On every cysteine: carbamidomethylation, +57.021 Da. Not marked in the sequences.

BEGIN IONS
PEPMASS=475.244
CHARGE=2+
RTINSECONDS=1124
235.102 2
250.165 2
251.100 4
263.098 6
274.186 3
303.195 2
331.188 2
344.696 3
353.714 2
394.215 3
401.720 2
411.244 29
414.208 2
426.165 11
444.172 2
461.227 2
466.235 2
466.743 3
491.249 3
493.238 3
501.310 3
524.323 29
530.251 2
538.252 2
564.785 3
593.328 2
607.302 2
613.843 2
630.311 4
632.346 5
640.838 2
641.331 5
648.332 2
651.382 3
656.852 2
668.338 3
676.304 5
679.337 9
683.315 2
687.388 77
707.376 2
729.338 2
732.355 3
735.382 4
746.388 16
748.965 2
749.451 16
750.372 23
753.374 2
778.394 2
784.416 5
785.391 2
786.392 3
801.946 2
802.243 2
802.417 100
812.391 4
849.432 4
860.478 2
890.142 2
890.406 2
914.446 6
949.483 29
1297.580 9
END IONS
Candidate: FDYIHVR
Reliability: almost certain
Close rivals: n/a
Mods: none | Monoisotopic mass: 948.4818 Da | Share of listed intensity explained: 62% | Stretches of unproven order: V6-R7
Peaks accounted for: y2 (274.186), y3 (411.244), y4 (524.323), y5 (687.388), y6 (802.417), b2 (263.098), b3 (426.165), b5 (676.304), y3-NH3 (394.215), y6-H2O (784.416), y6-NH3 (785.391), a2 (235.102), p-H2O²⁺ (466.235), p (949.483), internal-YIH (414.208)

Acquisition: The analysed material came from Periconia digitata. Sample details: strain: Y3 (CNCM I-4278); material: mycelium. The peptides result from digestion with trypsin. The instrument in this experiment was timsTOF Pro.